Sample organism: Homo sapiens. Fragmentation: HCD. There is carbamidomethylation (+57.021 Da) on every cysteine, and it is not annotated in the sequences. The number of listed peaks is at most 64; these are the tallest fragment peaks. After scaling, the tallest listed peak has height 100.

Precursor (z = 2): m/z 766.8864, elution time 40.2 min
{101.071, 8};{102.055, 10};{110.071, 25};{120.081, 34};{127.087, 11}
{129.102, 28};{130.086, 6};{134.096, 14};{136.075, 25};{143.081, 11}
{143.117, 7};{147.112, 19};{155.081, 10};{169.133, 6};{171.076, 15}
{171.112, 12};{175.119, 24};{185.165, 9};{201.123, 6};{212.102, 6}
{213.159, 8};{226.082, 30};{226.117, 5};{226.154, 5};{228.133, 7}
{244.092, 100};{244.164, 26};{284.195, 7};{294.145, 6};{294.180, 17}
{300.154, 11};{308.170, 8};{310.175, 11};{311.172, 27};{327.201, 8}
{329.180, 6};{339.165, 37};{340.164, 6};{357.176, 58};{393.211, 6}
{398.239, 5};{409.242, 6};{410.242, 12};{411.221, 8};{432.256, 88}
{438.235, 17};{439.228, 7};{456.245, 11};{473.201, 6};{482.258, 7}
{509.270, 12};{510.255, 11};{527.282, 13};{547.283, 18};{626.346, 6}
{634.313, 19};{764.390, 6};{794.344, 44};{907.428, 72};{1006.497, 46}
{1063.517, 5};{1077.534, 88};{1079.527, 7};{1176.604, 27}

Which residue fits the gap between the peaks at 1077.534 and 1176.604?
Gap: 99.070 | Match: valine (V) | Residue mass: 99.068

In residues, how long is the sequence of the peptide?
It contains 14 residues.

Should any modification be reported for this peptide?
Yes. To report: deamidation on N10.

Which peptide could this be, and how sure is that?
  ENLVAVLCSN(deam)GSIR: near certain, 99%

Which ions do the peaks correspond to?
y1 175.119 | y4 432.256 | y5 547.283 | y6 634.313 | y7 794.344 | y8 907.428 | y9 1006.497 | y10 1077.534 | y11 1176.604 | b2 244.092 | b3 357.176 | b4 456.245 | b5 527.282 | b6 626.346 | b2-H2O 226.082 | b3-H2O 339.165 | b4-H2O 438.235 | b5-H2O 509.270 | b5-NH3 510.255 | a1 102.055 | a3 329.180 | internal-VA-CO 143.117 | internal-VA 171.112 | internal-LV-CO 185.165 | internal-SI 201.123 | internal-LV 213.159 | internal-NL 228.133 | internal-LVA 284.195 | internal-NLV 327.201 | internal-NLVA 398.239

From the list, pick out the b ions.
b2, b3, b4, b5 and b6.